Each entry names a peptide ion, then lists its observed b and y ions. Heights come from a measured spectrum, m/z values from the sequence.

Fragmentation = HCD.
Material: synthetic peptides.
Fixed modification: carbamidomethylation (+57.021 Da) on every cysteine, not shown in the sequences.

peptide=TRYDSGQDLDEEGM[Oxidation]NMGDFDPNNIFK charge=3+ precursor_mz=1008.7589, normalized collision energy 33
147.11	35 <y1>
294.18	54 <y2>
536.25	18 <b4>
732.40	100 <y6>
808.35	27 <y14(2+)>
808.36	27 <b7>
847.43	24 <y7>
923.39	56 <b8>
994.50	21 <y8>
1036.47	22 <b9>
1151.50	44 <b10>
1166.55	34 <y10>
1280.54	17 <b11>
1409.58	48 <b12>
1466.60	12 <b13>

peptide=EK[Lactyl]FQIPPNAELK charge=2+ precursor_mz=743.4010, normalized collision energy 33
147.11	3 <y1>
260.20	2 <y2>
330.17	21 <b2>
384.72	1 <y7(2+)>
460.28	1 <y4>
477.23	9 <b3>
574.32	2 <y5>
605.29	4 <b4>
671.37	8 <y6>
718.38	2 <b5>
768.43	100 <y7>
881.51	10 <y8>
1009.57	2 <y9>
1156.64	8 <y10>

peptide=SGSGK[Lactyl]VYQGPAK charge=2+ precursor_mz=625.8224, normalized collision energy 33
145.06	19 <b2>
147.11	13 <y1>
218.15	5 <y2>
232.09	9 <b3>
289.11	3 <b4>
315.20	23 <y3>
372.22	70 <y4>
481.77	7 <y8(2+)>
489.23	14 <b5>
500.28	20 <y5>
510.28	1 <y9(2+)>
553.80	1 <y10(2+)>
588.30	5 <b6>
663.35	98 <y6>
751.36	1 <b7>
762.41	100 <y7>
879.42	1 <b8>
936.44	1 <b9>
962.53	18 <y8>
1019.55	27 <y9>
1106.58	7 <y10>
1163.61	2 <y11>

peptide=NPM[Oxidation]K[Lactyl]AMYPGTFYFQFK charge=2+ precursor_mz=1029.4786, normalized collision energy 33
147.11	13 <y1>
212.10	13 <b2>
294.18	12 <y2>
359.14	16 <b3>
422.24	10 <y3>
559.25	15 <b4>
569.31	22 <y4>
630.29	20 <b5>
732.37	17 <y5>
761.33	11 <b6>
879.44	12 <y6>
924.40	8 <b7>
1037.51	10 <y8>
1134.56	100 <y9>
1297.63	27 <y10>
1428.67	14 <y11>
1499.70	22 <y12>
1699.82	9 <y13>

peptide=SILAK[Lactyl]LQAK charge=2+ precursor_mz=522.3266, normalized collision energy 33
147.11	12 <y1>
201.12	75 <b2>
218.15	13 <y2>
314.21	22 <b3>
330.21	4 <y5(2+)>
346.21	20 <y3>
365.73	3 <y6(2+)>
385.24	37 <b4>
422.27	10 <y7(2+)>
459.29	39 <y4>
659.41	53 <y5>
730.45	94 <y6>
826.50	3 <b7>
843.53	100 <y7>

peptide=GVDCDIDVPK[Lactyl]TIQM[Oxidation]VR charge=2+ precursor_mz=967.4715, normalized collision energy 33
157.10	11 <b2>
175.12	27 <y1>
272.12	19 <b3>
274.19	4 <y2>
421.22	5 <y3>
530.79	8 <y8(2+)>
547.18	4 <b5>
549.28	9 <y4>
662.37	7 <y5>
763.41	11 <y6>
963.53	6 <y7>
1060.58	100 <y8>
1159.65	18 <y9>
1274.68	26 <y10>
1387.76	4 <y11>
1502.79	5 <y12>
1662.82	6 <y13>

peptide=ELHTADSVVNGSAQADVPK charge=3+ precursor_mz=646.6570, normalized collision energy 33
147.11	8 <y1>
243.13	1 <b2>
244.17	100 <y2>
329.18	1 <y6(2+)>
343.23	6 <y3>
364.70	1 <y7(2+)>
377.67	1 <b7(2+)>
380.19	7 <b3>
408.22	1 <y8(2+)>
427.21	1 <b8(2+)>
458.26	3 <y4>
481.24	5 <b4>
529.30	10 <y5>
552.28	4 <b5>
562.27	2 <b11(2+)>
657.36	9 <y6>
667.30	8 <b6>
728.39	13 <y7>
754.34	21 <b7>
815.43	6 <y8>
853.41	20 <b8>
872.45	13 <y9>
952.47	9 <b9>
986.49	18 <y10>
1066.52	1 <b10>
1085.56	3 <y11>
1123.54	1 <b11>
1210.57	1 <b12>